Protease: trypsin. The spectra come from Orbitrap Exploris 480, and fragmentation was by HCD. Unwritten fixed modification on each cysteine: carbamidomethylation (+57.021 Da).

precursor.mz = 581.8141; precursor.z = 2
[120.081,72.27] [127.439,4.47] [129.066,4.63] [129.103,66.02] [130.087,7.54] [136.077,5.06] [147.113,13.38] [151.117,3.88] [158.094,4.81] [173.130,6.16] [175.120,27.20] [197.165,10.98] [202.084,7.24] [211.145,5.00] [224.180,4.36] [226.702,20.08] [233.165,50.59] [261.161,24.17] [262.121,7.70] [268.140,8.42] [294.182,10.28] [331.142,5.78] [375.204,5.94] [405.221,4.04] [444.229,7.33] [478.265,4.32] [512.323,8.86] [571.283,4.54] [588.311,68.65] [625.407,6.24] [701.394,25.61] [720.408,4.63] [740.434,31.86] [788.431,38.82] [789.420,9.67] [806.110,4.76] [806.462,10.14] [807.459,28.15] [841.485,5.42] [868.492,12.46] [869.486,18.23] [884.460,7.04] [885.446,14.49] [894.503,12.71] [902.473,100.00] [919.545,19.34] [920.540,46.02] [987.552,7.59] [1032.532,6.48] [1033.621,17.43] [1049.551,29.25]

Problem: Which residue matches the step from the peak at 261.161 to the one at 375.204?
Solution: The peaks are 114.043 apart, matching asparagine (N) with residue mass 114.043.

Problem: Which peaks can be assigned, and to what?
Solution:
| m/z | ion |
|---|---|
| 902.47 | y_8 |
| 120.08 | imm(F) |
| 588.31 | y_5 |
| 233.17 | a_2 |
| 788.43 | y_7 |
| 1049.55 | y_9 |
| 175.12 | y_1 |
| 701.39 | y_6 |
| 261.16 | b_2 |
| 885.45 | y_8-17 |
| 262.12 | FN internal |
| 444.23 | b_4-18 |
| 202.08 | NS internal |
| 884.46 | y_8-18 |
| 375.20 | b_3 |
| 158.09 | y_1-17 |
| 571.28 | y_5-17 |

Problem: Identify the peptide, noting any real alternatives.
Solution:
  IFNSIGNLER, near certain

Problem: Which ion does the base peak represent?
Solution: The signal at m/z 902.473 is annotated y_8: the last 8 residues (NSIGNLER), charge 1+.